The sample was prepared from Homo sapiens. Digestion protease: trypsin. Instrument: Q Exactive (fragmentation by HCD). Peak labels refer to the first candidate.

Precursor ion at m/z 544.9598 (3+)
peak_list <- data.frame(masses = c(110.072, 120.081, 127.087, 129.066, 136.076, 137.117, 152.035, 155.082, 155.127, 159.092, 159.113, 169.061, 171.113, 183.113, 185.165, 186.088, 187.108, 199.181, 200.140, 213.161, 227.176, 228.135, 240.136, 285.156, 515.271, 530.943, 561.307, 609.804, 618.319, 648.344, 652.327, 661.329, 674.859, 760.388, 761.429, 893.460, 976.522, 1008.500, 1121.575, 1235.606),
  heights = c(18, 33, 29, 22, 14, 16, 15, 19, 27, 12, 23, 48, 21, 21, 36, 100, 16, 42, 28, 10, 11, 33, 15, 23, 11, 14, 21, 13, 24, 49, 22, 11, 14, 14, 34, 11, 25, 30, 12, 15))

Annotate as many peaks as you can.
imm H	110.072
y1-H2O	137.117
y1	155.127
imm W	159.092
b2-NH3	169.061
int(VI-CO)	185.165
b2	186.088
int(QV-CO)	200.140
int(VI)	213.161
int(QV)	228.135
b3	285.156
y4	515.271
y10-NH3^2	609.804
y10^2	618.319
y5	652.327
y11^2	674.859
y8	1008.500
y9	1121.575

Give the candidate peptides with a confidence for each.
GQVINLDQLHSSWK[+8.0142]
Confidence: very strong
Runners-up: nothing close

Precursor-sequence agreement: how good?
Compared with the calculated m/z (544.9576), the error amounts to +4.0 ppm.